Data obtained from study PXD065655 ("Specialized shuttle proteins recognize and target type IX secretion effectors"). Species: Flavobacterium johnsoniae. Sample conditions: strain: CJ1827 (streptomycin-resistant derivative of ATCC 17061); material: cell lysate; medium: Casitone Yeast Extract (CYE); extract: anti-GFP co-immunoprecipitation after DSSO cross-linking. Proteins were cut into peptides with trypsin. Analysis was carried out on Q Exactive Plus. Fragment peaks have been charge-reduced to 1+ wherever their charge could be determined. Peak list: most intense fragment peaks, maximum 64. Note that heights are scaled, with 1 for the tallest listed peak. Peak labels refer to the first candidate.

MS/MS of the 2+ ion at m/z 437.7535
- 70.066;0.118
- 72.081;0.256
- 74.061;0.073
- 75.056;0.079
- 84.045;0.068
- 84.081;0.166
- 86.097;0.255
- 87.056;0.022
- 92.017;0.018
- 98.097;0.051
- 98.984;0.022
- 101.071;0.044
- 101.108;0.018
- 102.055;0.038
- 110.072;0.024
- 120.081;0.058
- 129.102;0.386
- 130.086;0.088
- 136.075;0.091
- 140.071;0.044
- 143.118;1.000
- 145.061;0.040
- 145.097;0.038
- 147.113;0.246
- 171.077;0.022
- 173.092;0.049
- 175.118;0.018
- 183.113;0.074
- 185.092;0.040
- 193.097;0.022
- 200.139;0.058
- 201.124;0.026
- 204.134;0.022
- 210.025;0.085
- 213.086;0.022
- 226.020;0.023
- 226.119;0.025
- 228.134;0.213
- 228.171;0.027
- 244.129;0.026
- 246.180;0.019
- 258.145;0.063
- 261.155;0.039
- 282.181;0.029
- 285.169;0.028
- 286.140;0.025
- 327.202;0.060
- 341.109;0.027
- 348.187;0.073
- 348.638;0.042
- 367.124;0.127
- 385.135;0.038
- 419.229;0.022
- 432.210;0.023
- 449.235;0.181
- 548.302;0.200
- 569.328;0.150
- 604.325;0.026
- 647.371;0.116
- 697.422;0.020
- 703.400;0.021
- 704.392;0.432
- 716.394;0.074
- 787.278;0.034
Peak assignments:
y(1) 147.113
y(2) 261.155
y(3) 348.187
y(4) 449.235
y(5) 548.302
y(6) 647.371
y(7) 704.392
b(2) 228.134
b(3) 327.202
y(1)-18 129.102
y(1)-17 130.086
y(2)-17 244.129
y(4)-17 432.210
a(1) 143.118
a(2) 200.139
int. VT-18 183.113
int. VT 201.124
immonium V 72.081
immonium T 74.061
immonium K-17 84.081
immonium L/I 86.097
immonium N 87.056
immonium K 101.108
Proposed sequence: [+57.0215]-IGVVTSNK
ID confidence: 0.85
PTMs: carbamidomethylation on the N-terminus | Error: +0.5 ppm | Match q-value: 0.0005 | From protein: Small ribosomal subunit protein uS17 (rpsQ, A0A1M5L8M4) | Observed mass: 873.492 Da | Order not fixed by the main ion series: none